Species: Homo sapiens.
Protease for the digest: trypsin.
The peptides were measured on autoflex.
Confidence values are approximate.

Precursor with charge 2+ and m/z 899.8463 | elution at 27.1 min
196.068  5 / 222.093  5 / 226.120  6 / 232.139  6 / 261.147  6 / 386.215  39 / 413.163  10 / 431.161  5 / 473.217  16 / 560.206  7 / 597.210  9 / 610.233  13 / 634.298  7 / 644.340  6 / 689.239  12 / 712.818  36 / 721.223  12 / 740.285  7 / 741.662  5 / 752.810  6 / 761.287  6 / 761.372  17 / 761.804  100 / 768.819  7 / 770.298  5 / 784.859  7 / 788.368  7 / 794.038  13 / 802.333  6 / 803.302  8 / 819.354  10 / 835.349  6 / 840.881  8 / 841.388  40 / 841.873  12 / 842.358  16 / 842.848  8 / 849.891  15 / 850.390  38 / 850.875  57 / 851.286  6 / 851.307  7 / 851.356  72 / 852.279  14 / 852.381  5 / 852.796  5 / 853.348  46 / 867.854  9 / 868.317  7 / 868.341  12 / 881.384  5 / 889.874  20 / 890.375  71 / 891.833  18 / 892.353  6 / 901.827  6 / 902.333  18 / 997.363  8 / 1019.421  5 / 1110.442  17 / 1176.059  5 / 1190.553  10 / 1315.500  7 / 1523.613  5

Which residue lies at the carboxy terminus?
The residue is arginine (R).

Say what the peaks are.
[(232.139, "y2 +GR"), (386.215, "y4 +PG"), (610.233, "y6 +GS[Phospho]"), (868.317, "y8 +EE"), (997.363, "y9 +E"), (1110.442, "y10 +L"), (761.804, "y14²⁺"), (431.161, "b4"), (560.206, "b5 +E"), (689.239, "b6 +E"), (802.333, "b7 +L"), (851.286, "y8-NH3"), (712.818, "y14-H3PO4²⁺"), (752.810, "y14-H2O²⁺"), (1315.500, "b12-H3PO4"), (413.163, "int. EPGE")]

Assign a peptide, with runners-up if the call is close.
M[Oxidation]EPGEELEEEGS[Phospho]PGGR (very high, 99%)